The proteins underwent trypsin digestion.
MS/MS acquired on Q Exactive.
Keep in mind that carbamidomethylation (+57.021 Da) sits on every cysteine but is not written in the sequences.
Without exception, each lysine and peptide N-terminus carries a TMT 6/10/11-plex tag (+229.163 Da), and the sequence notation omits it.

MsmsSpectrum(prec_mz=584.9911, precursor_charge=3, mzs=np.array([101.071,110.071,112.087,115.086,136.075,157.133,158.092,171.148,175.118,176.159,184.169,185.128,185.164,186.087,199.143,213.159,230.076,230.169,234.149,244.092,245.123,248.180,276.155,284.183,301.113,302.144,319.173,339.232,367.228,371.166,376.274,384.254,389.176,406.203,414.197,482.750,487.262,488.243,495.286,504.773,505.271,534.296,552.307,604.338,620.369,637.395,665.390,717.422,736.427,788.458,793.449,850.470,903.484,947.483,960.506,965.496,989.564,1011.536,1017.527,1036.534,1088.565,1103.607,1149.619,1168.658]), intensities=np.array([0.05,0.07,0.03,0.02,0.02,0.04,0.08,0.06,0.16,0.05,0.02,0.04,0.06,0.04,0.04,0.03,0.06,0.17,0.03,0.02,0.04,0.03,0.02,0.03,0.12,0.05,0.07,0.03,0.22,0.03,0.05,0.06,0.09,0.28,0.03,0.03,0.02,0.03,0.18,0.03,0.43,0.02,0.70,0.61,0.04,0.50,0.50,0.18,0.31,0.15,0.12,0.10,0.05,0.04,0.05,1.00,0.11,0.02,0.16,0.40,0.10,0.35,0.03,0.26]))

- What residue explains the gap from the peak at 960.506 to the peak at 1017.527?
  Delta = 57.021; match: glycine (G) (residue mass 57.021).

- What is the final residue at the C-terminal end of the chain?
  Arginine (R)

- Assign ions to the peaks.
  y1+ at 175.118 | y3+ at 319.173 | y4+ at 406.203 | y5+ at 505.271 | y6+ at 604.338 | y7+ at 717.422 | y8+ at 788.458 | y9+ at 903.484 | y10+ at 960.506 | y11+ at 1017.527 | y12+ at 1088.565 | b1+ at 367.228 | b2+ at 495.286 | b3+ at 552.307 | b4+ at 665.390 | b5+ at 736.427 | b6+ at 793.449 | b7+ at 850.470 | b8+ at 965.496 | b9+ at 1036.534 | b10+ at 1149.619 | y1-NH3+ at 158.092 | y2-NH3+ at 245.123 | y3-NH3+ at 302.144 | y4-NH3+ at 389.176 | y5-H2O+ at 487.262 | y5-NH3+ at 488.243 | b3-H2O+ at 534.296 | b8-H2O+ at 947.483 | a1+ at 339.232 | a4+ at 637.395 | internal LA-CO at 157.133 | internal VV-CO at 171.148 | internal LA at 185.128 | internal IV-CO at 185.164 | internal QG at 186.087 | internal VV at 199.143 | internal IV at 213.159 | internal GGD at 230.076 | internal GDA at 244.092 | internal AGGD at 301.113 | immonium Q at 101.071 | immonium H at 110.071 | immonium R-NH3 at 112.087 | cleaved tag at 230.169

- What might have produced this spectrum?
  HQGLAGGDAIVVSGSR
Estimated confidence: 0.99

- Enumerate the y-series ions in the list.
  y1, y3, y4, y5, y6, y7, y8, y9, y10, y11 and y12.